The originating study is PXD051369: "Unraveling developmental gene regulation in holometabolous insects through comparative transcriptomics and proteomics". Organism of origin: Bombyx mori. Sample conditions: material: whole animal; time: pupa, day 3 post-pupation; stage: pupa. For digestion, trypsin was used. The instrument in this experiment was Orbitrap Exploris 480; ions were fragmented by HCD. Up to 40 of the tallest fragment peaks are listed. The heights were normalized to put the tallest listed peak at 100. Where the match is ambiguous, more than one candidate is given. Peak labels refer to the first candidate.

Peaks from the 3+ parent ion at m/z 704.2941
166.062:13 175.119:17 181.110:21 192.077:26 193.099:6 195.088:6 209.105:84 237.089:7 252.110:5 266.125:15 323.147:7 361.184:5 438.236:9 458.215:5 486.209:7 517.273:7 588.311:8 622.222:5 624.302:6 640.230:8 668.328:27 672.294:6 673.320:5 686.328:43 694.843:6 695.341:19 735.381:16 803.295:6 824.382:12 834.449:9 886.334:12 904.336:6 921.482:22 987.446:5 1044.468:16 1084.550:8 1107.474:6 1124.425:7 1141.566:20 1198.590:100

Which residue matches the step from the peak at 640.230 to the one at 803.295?
The residue matching the gap of 163.065 is tyrosine (Y), residue mass 163.063.

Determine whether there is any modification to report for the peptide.
No, none to report.

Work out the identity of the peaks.
695.341 y(7)
1044.468 y(10)
886.334 b(8)-18
824.382 y(8)
438.236 y(4)
640.230 b(6)
1124.425 b(10)
904.336 b(8)
803.295 b(7)
624.302 y(6)
987.446 y(9)
622.222 b(6)-18
252.110 b(2)

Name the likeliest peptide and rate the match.
  HNEDGSYTYGYEAADGSFK	high

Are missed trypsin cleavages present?
It has none.

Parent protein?
Putative cuticle protein (BmorCPR54, C0H6P6), residues 49 to 67.

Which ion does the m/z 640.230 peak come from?
m/z 640.230 is b(6): the first 6 residues (HNEDGS), charge 1+.